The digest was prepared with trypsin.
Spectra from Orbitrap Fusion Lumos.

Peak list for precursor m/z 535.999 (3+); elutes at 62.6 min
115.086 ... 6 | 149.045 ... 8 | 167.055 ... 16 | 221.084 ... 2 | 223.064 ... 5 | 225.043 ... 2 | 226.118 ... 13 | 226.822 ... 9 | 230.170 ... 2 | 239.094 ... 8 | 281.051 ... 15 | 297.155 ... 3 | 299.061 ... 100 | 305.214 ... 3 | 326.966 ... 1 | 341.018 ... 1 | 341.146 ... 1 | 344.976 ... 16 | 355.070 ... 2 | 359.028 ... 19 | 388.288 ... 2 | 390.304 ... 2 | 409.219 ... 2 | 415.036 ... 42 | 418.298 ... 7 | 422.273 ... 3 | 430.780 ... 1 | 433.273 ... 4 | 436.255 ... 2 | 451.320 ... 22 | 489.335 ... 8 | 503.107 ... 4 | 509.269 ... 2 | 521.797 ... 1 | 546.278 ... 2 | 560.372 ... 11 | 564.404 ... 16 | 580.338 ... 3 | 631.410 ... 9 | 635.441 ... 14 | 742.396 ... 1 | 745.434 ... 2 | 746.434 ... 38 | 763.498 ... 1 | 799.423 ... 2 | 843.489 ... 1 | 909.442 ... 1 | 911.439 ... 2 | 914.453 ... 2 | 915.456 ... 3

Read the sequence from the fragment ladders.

Precursor m/z 535.999, charge 3+, neutral mass 1604.975 Da.

y ladder, starting at 19.018 for water plus a proton, read from the C-terminus:
y1 451.320: +432.302 = K(+304.21)
y2 564.404: +113.084 = L/I
y3 635.441: +71.037 = A
y4 763.498: +128.057 = Q
Spacing between the final y ion and MH+: 842.48 = an open gap

b ladder from the N-terminus, baseline proton = 1.007:
b1 418.298: +417.291 = L/I with the terminal +304.21
b2 489.335: +71.037 = A
b3 560.372: +71.037 = A
b4 631.410: +71.038 = A
b5 746.434: +115.024 = D
b6 843.489: +97.055 = P

Matched to [TMTpro]-LAAADPQALK[TMTpro], 1604.975 Da calc. The masses do not tell L from I, so that choice is not read from the ladders.

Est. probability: 99%
Ions assigned: 297.155 (int(PQA)); 305.214 (intact tag); 341.146 (int(DPQ)); 390.304 (a1); 418.298 (b1); 430.780 (y5^2+); 451.320 (y1); 489.335 (b2); 560.372 (b3); 564.404 (y2); 631.410 (b4); 635.441 (y3); 746.434 (b5); 763.498 (y4); 843.489 (b6)